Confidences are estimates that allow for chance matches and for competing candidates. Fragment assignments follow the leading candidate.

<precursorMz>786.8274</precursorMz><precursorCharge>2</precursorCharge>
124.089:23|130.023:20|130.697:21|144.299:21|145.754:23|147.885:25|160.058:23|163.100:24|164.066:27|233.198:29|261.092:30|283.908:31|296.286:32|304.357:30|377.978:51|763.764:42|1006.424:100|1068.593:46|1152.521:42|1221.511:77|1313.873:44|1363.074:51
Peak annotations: 1006.424 -> y10, 1221.511 -> y12
Putative peptide: GFM(+15.99)SQGSEGGVEDEK - 0.60
Precursor neutral mass: 1571.640 Da

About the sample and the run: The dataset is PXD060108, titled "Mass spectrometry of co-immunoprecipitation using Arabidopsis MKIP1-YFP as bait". Sample origin: Arabidopsis thaliana. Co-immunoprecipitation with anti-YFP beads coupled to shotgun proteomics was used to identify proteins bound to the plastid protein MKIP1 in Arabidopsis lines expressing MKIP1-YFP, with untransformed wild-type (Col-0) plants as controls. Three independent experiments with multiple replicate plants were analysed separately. The sample: strain: Col-0; extract: anti-YFP co-immunoprecipitate. Peptides were produced with trypsin as the protease. Run on Q Exactive. Fragments with a clear isotope pattern were recalculated as singly charged ions.